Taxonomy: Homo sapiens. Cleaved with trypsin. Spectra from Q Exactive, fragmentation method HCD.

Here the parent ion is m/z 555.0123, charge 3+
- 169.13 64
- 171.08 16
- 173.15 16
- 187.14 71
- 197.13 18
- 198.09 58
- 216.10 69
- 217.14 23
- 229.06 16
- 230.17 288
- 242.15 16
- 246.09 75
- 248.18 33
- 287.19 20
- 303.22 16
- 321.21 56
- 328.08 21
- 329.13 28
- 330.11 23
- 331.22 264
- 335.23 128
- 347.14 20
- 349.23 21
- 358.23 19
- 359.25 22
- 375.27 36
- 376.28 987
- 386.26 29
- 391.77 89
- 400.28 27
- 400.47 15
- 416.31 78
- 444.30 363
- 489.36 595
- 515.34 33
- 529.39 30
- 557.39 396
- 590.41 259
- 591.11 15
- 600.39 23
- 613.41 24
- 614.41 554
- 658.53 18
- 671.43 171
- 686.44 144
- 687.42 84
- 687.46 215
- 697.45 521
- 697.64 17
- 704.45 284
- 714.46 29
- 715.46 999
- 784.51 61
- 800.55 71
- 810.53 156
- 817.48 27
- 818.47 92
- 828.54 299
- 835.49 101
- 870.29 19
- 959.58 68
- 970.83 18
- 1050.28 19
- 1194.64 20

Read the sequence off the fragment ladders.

The precursor sits at m/z 555.0123 with charge 3+, so the neutral mass is 1662.015 Da.

y ions, from the C-terminus, starting at water plus a proton (19.018):
y1 376.28: +357.26 = K(+229.16)
y2 489.36: +113.08 = L/I
y3 590.41: +101.05 = T
y4 704.45: +114.04 = N
y5 835.49: +131.04 = M
From the last y ion up to MH+: 827.53 = a gap (residues unknown)

b-ion ladder, read starting at the N-terminus, from a single proton (1.007):
b1 331.22: +330.21 = T with the terminal +229.16
b2 444.30: +113.08 = L/I
b3 557.39: +113.09 = L/I
b4 614.41: +57.02 = G
b5 715.46: +101.05 = T
b6 828.54: +113.08 = L/I
b7 959.58: +131.04 = M

Match = [TMT6plex]-TILGTIMNTIK[TMT6plex], mass (calc.) = 1662.016 Da. These steps cannot tell L from I.

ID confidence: 0.99
Fragment assignments:
376.28 → y(1)
489.36 → y(2)
590.41 → y(3)
704.45 → y(4)
835.49 → y(5)
331.22 → b(1)
444.30 → b(2)
557.39 → b(3)
614.41 → b(4)
715.46 → b(5)
828.54 → b(6)
959.58 → b(7)
359.25 → y(1)-NH3
287.19 → y(3)-NH3^2+
686.44 → y(4)-H2O
817.48 → y(5)-H2O
818.47 → y(5)-NH3
697.45 → b(5)-H2O
810.53 → b(6)-H2O
303.22 → a(1)
416.31 → a(2)
529.39 → a(3)
687.46 → a(5)
800.55 → a(6)
198.09 → int(NT-H2O)
216.10 → int(NT)
246.09 → int(MN)
329.13 → int(MNT-H2O)
347.14 → int(MNT)
230.17 → whole tag